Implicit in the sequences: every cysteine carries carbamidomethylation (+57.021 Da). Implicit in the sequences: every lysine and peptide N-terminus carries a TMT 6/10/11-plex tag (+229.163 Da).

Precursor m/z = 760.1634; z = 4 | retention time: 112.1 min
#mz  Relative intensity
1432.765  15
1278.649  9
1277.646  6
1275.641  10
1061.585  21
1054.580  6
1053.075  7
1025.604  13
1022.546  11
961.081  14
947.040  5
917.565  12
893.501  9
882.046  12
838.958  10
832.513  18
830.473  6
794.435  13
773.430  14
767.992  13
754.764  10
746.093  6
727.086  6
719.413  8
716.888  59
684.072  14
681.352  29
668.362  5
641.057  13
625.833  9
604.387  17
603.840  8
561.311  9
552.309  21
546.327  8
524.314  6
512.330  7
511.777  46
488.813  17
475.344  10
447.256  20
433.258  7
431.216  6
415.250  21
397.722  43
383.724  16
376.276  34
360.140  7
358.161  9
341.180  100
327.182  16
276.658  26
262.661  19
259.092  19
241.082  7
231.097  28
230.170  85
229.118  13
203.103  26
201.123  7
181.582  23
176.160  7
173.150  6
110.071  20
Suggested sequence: GQHEIVEVEEILPEDDKNEK (99%)
PTMs: only the fixed ones
Formula: C124[13C]12H220N29[15N]3O45
Cleavages seen: 15 of 19
Taxon: Plasmodium falciparum
Order not shown by the fragments: G1-Q2, E10-I11, K17-E19
Annotation: b4^2 341.180, intact tag 230.170, y8^2 716.888, b7^2 511.777, b5^2 397.722, y1 376.276, b4 681.352, int. EE-CO 231.097, b3^2 276.658, b2 415.250, b3 552.309, b6^2 447.256, imm H 110.071, int. EE 259.092, y4^2 488.813, y8 1432.765, y9^2 773.430, b5 794.435, int. VE 229.118, b7 1022.546, b9^2 625.833, b6 893.501, int. EVE 358.161, b8^2 561.311, y5^2 546.327, y6^2 603.840, int. VE-CO 201.123, int. EE-H2O 241.082, a3 524.314, y7^2 668.362

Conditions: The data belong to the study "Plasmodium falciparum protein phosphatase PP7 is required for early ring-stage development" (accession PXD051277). Biological source: Plasmodium falciparum 3D7. Sample details: strain: 3D7 DiCre PP7-HA:loxP; material: schizonts (saponin-lysed parasite pellet); medium: RPMI 1640 with Albumax II in human erythrocytes; extract: SMOAC phosphopeptide enrichment, basic reversed-phase fractionation; tmt channels: vehicle (DMSO) vs rapamycin-induced PP7 disruption, 5 each; fraction: fraction 4. Peptides were produced with trypsin as the protease. For these measurements the instrument was Orbitrap Eclipse and fragmentation was done by HCD.